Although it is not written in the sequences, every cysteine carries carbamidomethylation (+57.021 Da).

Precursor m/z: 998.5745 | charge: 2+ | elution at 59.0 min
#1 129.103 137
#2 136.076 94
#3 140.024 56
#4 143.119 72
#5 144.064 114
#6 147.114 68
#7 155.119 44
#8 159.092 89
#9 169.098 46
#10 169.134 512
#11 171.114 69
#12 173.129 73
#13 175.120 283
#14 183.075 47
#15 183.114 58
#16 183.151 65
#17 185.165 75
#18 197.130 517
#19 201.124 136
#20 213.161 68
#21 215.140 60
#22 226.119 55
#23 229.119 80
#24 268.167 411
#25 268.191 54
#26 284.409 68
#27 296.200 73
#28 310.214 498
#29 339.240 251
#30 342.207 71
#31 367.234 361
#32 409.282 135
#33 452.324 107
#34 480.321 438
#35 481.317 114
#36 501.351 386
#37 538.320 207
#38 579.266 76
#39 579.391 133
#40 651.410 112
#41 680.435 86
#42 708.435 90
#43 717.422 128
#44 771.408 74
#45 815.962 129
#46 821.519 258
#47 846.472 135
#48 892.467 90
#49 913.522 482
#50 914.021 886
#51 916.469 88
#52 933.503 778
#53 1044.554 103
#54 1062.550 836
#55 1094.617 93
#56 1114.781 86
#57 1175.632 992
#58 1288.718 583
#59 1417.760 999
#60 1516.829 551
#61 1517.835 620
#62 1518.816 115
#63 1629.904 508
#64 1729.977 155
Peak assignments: 175.120 is y1 | 501.351 is y4 | 717.422 is y6 | 846.472 is y7 | 933.503 is y8 | 1062.550 is y9 | 1175.632 is y10 | 1288.718 is y11 | 1417.760 is y12 | 1516.829 is y13 | 1629.904 is y14 | 913.522 is y16++ | 171.114 is b2 | 268.167 is b3 | 367.234 is b4 | 480.321 is b5 | 579.391 is b6 | 708.435 is b7 | 821.519 is b8 | 916.469 is y8-NH3 | 143.119 is a2 | 339.240 is a4 | 452.324 is a5 | 680.435 is a7 | 169.134 is int(PV-CO) | 185.165 is int(VL-CO) | 197.130 is int(PV) | 201.124 is int(VE-CO) | 213.161 is int(VL) | 229.119 is int(VE) | 310.214 is int(LPV) | 342.207 is int(LVE) | 409.282 is int(PVLV) | 651.410 is int(PVLVEL) | 914.021 is y16++ isotope | 1517.835 is y13 isotope
First choice: GLPVLVELLQ[+0.9840]SETDKVVR 0.99
Chemical formula: C89H154N22O29
Precursor mass error: +4.6 ppm
Cleavages seen: 13 of 17
Organism: Homo sapiens
Measured neutral mass: 1995.134 Da

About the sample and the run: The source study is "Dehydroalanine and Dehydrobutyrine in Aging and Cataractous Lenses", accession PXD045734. The sample comes from Homo sapiens. The proteins were cleaved with trypsin. Fragmentation was carried out by HCD, with Q Exactive as the instrument.